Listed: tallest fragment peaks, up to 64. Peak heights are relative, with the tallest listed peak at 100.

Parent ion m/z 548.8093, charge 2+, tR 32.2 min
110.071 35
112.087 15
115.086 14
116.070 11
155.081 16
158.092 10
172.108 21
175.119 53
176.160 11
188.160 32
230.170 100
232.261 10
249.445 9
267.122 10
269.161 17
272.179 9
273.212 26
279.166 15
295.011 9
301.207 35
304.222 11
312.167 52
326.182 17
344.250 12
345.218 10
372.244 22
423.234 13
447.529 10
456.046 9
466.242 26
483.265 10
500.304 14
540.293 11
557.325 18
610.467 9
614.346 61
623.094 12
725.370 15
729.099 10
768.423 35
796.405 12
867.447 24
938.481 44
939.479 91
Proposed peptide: [+229.1629]-AAQGGPGPGR [near certain, 99%]
Backbone bonds with an ion: 7 of 9; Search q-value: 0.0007; Source protein: Aspartate beta-hydroxylase domain-containing protein 1 (ASPHD1, Q5U4P2); Protein positions: 168-177; Measured neutral mass: 1095.604 Da; Order taken from the database: P6-G7, P8-G9
Peak labels:
- 112.087: Imm-R-NH3
- 155.081: internal-GP
- 158.092: y1-NH3
- 175.119: y1
- 230.170: cleaved tag
- 273.212: a1
- 301.207: b1
- 312.167: y3-NH3
- 344.250: a2
- 372.244: b2
- 466.242: y5-NH3
- 483.265: y5
- 500.304: b3
- 540.293: y6
- 557.325: b4
- 614.346: b5
- 725.370: y8
- 768.423: b7
- 796.405: y9

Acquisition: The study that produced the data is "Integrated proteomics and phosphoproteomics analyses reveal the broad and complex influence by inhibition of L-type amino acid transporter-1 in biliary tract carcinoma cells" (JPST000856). Source organism: Homo sapiens. Sample conditions: strain: KKU-213; material: biliary tract cancer cells; extract: whole proteome. The peptides result from digestion with trypsin. Recorded on Q Exactive.